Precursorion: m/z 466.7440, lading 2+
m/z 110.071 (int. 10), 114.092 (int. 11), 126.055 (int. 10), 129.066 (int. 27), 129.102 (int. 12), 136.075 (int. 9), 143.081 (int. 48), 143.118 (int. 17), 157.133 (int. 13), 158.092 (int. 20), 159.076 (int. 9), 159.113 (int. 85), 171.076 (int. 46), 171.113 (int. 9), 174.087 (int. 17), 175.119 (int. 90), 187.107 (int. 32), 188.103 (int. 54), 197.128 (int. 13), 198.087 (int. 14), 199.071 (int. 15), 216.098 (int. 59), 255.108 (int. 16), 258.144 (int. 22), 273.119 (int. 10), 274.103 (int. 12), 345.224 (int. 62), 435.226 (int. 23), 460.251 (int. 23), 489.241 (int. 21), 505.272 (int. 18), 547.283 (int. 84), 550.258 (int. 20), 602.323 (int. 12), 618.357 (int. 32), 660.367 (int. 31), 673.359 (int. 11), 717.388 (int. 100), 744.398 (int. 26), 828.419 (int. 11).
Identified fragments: 175.119 (y1 +R); 345.224 (y3 +AV); 460.251 (y4 +D); 547.283 (y5 +S); 660.367 (y6 +L); 717.388 (y7 +G); 216.098 (b2 +NT); 273.119 (b3 +G); 158.092 (y1-NH3); 198.087 (b2-H2O); 199.071 (b2-NH3); 255.108 (b3-H2O); 188.103 (a2); 143.118 (int. GL-CO); 159.076 (int. TG); 171.113 (int. GL); 258.144 (int. GLS); 274.103 (int. SDA)
Peptide call: NTGLSDAVR (near certain, 99%)
PTMs: none
Calculated mass: 931.4723 Da
Matched intensity: 56%
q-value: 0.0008
Observed mass: 931.473 Da
Peptide ends: one end was not made by the enzyme
Stretches of unproven order: N1-T2, A7-V8

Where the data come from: The specimen is from Synechococcus elongatus PCC 7942 = FACHB-805. Conditions of this sample: strain: PCC 7942; material: isolated thylakoid membranes; genotype: wild type; medium: BG11; treatment: growth light (40 µmol photons m-2 s-1); time: 14 days. Proteolysis was carried out with trypsin. MS used: Q Exactive.